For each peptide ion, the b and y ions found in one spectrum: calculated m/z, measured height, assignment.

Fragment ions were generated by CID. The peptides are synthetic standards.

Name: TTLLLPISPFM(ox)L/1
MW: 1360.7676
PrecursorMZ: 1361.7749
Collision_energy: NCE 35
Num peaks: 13
426.206 1 y3
523.258 17 y4
542.355 3 b5
610.291 24 y5
639.408 1 b6
752.492 2 b7
820.427 100 y7
839.524 6 b8
933.511 20 y8
1046.595 4 y9
1083.645 2 b10
1159.680 2 y10
1230.680 9 b11

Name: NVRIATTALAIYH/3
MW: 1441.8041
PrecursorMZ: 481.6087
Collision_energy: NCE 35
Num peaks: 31
156.077 22 y1
185.614 5 b3++
214.119 3 b2
242.156 3 b4++
252.134 3 y4++
277.674 4 b5++
308.676 16 y5++
319.140 16 y2
328.198 5 b6++
344.195 12 y6++
370.220 6 b3
378.722 16 b7++
394.719 12 y7++
414.240 48 b8++
432.224 52 y3
445.243 10 y8++
470.782 69 b9++
503.261 100 y4
506.301 68 b10++
537.303 4 y10++
554.341 10 b5
562.843 30 b11++
615.354 12 y11++
616.345 65 y5
644.375 30 b12++
655.389 9 b6
687.382 13 y6
756.436 8 b7
788.430 3 y7
827.473 22 b8
1011.595 1 b10

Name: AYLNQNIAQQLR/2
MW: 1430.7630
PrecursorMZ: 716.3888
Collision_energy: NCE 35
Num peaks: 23
235.108 8 b2
288.203 13 y2
348.192 8 b3
416.262 40 y3
462.235 4 b4
485.775 11 y8++
542.797 28 y9++
544.320 57 y4
590.293 23 b5
599.339 100 y10++
615.357 98 y5
680.870 21 y11++
704.336 9 b6
728.441 23 y6
817.420 30 b7
842.484 38 y7
888.457 17 b8
970.543 19 y8
1016.516 13 b9
1084.586 26 y9
1144.575 11 b10
1197.670 4 y10
1257.659 19 b11

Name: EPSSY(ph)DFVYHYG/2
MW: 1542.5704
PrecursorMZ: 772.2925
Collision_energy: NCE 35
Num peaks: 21
239.103 5 y2
376.162 42 y3
539.225 100 y4
572.213 5 y8++
615.729 23 y9++
638.293 73 y5
644.196 15 b5
653.245 8 b10++
659.245 95 y10++
707.771 11 y11++
734.776 18 b11++
759.223 3 b6
785.362 21 y6
900.389 43 y7
906.292 4 b7
1005.360 4 b8
1143.418 65 y8
1168.423 4 b9
1230.450 20 y9
1305.482 2 b10
1317.482 11 y10

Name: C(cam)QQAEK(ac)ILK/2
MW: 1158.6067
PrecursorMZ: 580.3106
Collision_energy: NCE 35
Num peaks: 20
260.197 15 y2
272.197 16 y4++
289.096 35 b2
373.281 13 y3
394.174 2 b6++
417.155 21 b3
436.266 4 y7++
450.716 3 b7++
488.192 12 b4
500.295 4 y8++
507.258 2 b8++
543.386 30 y4
617.235 9 b5
672.429 41 y5
743.466 76 y6
787.340 10 b6
871.525 100 y7
900.424 16 b7
999.583 1 y8
1013.508 21 b8

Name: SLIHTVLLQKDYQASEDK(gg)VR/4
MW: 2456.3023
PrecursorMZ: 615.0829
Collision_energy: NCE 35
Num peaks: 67
172.780 2 y3+++
175.119 2 y1
201.123 11 b2
211.122 2 y4+++
226.137 5 b4++
254.136 3 y5+++
258.666 4 y3++
274.187 26 y2
276.661 5 b5++
283.147 2 y6+++
314.207 8 b3
316.180 11 y4++
326.195 6 b6++
349.512 2 y8+++
380.701 9 y5++
382.737 12 b7++
403.867 4 y9+++
416.915 6 b11+++
424.217 28 y6++
439.279 29 b8++
442.209 8 y10+++
451.266 12 b4
459.736 22 y7++
471.270 10 b12+++
484.907 6 y11+++
503.308 9 b9++
513.956 28 b13+++
516.325 36 y3
523.765 100 y8++
527.594 12 y12+++
537.635 35 b14+++
552.314 25 b5
565.288 69 y13+++
567.356 17 b10++
605.297 85 y9++
624.869 19 b11++
631.352 81 y4
636.006 15 y15+++
648.002 19 b17+++
651.382 24 b6
662.810 19 y10++
669.688 28 y16+++
706.401 38 b12++
715.375 100 y17+++
726.857 31 y11++
728.715 13 b18+++
753.069 83 y18+++
760.395 63 y5
761.737 26 b19+++
764.466 47 b7
770.430 75 b13++
790.887 32 y12++
805.949 78 b14++
847.427 62 y6
849.465 27 b15++
877.551 24 b8
903.971 17 y14++
913.986 6 b16++
918.464 23 y7
971.499 10 b17++
1004.029 2 y16++
1005.609 17 b9
1046.522 4 y8
1072.558 1 y17++
1133.704 2 b10
1248.731 2 b11
1411.794 2 b12

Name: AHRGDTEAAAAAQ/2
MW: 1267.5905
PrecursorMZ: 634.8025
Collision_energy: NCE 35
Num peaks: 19
218.114 10 y2
289.151 6 y3
360.188 2 y4
419.694 2 b8++
431.225 4 y5
455.212 18 b9++
490.731 78 b10++
502.262 4 y6
526.249 100 b11++
537.253 8 b5
561.768 12 b12++
599.284 4 y12++
732.352 2 y8
767.343 8 b7
838.380 14 b8
909.417 28 b9
980.454 34 b10
1051.492 38 b11
1060.502 4 y11

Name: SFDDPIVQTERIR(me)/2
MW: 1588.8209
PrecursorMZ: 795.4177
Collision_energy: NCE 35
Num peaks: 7
458.320 4 y3
563.341 100 y9++
620.854 18 y10++
675.298 3 b6
678.367 2 y11++
774.367 2 b7
1401.701 2 b12

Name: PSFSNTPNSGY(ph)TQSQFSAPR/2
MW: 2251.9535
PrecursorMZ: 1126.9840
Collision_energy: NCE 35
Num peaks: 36
332.160 3 b3
343.209 2 y3
419.193 2 b4
430.241 7 y4
533.235 7 b5
577.309 15 y5
634.283 9 b6
704.798 5 y12++
705.368 11 y6
731.336 4 b7
761.820 2 y13++
792.400 19 y7
810.346 14 y14++
845.379 6 b8
860.870 14 y15++
920.458 8 y8
932.411 2 b9
961.407 8 y17++
989.432 5 b10
1021.506 32 y9
1034.942 16 y18++
1078.458 35 y19++
1232.462 5 b11
1264.536 8 y10
1321.557 24 y11
1333.510 7 b12
1408.589 23 y12
1461.568 1 b13
1522.632 8 y13
1619.685 100 y14
1676.659 7 b15
1720.733 14 y15
1823.727 4 b16
1834.776 15 y16
1910.759 7 b17
1981.796 5 b18